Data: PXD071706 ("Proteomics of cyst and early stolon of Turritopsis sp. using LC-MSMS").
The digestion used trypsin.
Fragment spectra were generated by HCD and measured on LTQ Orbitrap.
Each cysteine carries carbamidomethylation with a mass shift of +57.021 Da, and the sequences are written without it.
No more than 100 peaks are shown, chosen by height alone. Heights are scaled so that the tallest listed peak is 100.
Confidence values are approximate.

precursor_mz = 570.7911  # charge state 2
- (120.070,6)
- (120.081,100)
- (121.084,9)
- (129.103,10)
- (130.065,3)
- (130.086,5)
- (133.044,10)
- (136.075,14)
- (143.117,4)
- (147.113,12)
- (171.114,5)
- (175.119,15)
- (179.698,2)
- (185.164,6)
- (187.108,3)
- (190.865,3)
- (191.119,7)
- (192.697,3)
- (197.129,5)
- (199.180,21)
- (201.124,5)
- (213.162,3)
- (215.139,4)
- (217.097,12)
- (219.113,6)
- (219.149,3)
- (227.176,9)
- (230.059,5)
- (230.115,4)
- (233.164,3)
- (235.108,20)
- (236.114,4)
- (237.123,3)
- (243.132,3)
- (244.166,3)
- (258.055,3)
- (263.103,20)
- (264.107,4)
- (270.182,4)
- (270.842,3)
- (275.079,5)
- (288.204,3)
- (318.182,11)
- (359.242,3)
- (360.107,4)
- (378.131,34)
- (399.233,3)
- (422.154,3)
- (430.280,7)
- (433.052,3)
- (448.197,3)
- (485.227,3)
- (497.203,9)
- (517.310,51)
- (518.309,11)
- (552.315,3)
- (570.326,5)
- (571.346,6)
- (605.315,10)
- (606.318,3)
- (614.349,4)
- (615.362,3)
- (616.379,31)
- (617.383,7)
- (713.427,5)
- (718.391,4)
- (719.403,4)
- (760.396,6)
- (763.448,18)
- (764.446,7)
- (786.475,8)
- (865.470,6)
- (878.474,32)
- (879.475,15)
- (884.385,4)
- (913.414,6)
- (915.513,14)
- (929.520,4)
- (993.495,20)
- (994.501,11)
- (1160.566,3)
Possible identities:
#1 FDDFVSAAIR	very high, 99%
Modifications: none
Bond coverage: 9 of 9
Neutral mass: 1139.568 Da
Stretches of unproven order: none
What each peak is: 175.119 is y1 +R; 288.204 is y2 +I; 359.242 is y3 +A; 430.280 is y4 +A; 517.310 is y5 +S; 616.379 is y6 +V; 763.448 is y7 +F; 878.474 is y8 +D; 993.495 is y9 +D; 263.103 is b2 +FD; 378.131 is b3 +D; 235.108 is a2; 187.108 is VS internal; 230.115 is SAA internal; 120.081 is Imm-F; 121.084 is Imm-F isotope; 236.114 is a2 isotope; 264.107 is b2 isotope; 518.309 is y5 isotope; 617.383 is y6 isotope; 764.446 is y7 isotope; 879.475 is y8 isotope; 994.501 is y9 isotope